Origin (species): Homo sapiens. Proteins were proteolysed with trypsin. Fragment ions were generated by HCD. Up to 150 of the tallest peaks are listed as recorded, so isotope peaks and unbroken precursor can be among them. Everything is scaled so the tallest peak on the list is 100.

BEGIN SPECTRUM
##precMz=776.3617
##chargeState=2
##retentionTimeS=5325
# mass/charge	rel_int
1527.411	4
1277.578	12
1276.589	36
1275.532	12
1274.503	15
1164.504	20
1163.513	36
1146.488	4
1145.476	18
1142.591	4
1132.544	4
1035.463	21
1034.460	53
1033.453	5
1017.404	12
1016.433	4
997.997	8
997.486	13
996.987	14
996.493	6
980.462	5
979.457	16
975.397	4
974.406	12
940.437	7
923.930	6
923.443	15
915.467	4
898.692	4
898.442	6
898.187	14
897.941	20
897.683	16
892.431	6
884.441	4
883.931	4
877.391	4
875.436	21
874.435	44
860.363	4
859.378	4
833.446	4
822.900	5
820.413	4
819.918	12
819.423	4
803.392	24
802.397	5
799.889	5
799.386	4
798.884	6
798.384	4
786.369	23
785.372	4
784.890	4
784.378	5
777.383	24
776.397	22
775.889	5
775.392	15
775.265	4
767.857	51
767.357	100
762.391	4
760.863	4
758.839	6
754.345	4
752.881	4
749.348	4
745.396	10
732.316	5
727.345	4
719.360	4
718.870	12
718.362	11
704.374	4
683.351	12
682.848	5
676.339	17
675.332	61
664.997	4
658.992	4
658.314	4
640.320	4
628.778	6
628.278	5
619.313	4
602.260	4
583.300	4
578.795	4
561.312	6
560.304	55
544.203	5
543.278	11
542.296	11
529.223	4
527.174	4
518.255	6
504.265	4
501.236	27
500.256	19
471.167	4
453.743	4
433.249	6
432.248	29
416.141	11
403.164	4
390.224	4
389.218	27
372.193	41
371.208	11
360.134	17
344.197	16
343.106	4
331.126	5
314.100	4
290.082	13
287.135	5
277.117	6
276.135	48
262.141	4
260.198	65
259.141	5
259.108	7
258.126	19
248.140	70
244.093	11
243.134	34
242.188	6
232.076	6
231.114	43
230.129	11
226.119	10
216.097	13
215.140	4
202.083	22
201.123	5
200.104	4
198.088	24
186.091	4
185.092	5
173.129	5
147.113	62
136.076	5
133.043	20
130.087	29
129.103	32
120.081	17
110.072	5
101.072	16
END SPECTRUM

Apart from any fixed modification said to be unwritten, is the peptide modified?
Yes, as follows: carbamidomethylation on C5 and deamidation on N8.

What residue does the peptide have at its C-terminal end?
It is lysine (K).

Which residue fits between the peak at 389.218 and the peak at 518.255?
Taking the difference yields 129.037, in agreement with glutamate (E), residue mass 129.043.

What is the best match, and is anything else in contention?
QFLEC(+57.02)AQN(+0.98)QGDIK
Probability correct: 0.99

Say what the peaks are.
mz,ion
101.072,a1
120.081,imm. F
129.103,y1-H2O
130.087,y1-NH3
133.043,imm. C(cam)
147.113,y1
200.104,internal-AQ
215.140,internal-LE-CO
216.097,internal-QN(+0.98)-CO
232.076,internal-C(+57.02)A
242.188,y2-H2O
243.134,internal-LE
244.093,internal-QN(+0.98)
248.140,a2
258.126,b2-H2O
259.108,b2-NH3
260.198,y2
276.135,b2
290.082,internal-EC(+57.02)
360.134,internal-C(+57.02)AQ
371.208,b3-H2O
372.193,b3-NH3
389.218,b3
390.224,b3 13C
403.164,internal-LEC(+57.02)
416.141,internal-N(+0.98)QGD
432.248,y4
433.249,y4 13C
500.256,b4-H2O
501.236,b4-NH3
518.255,b4
542.296,y5-H2O
543.278,y5-NH3
560.304,y5
561.312,y5 13C
658.314,y6-NH3
675.332,y6
676.339,y6 13C
767.357,p-H2O^2
767.857,p-H2O^2 13C
785.372,y7-H2O
786.369,y7-NH3
803.392,y7
859.378,b7-H2O
860.363,b7-NH3
874.435,y8
875.436,y8 13C
877.391,b7
974.406,b8-H2O
975.397,b8-NH3
1034.460,y9
1035.463,y9 13C
1163.513,y10
1274.503,b11-H2O
1276.589,y11

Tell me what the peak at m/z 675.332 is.
m/z 675.332 is due to y6, that is, the last 6 residues (NQGDIK), charge 1+.

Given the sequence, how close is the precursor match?
Theoretical m/z = 776.3590, thus error = +3.4 ppm.

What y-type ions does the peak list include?
y1, y2, y4, y5, y6, y7, y8, y9, y10 and y11.

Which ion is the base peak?
The ion p-H2O^2 accounts for m/z 767.357: the whole peptide after loss of water.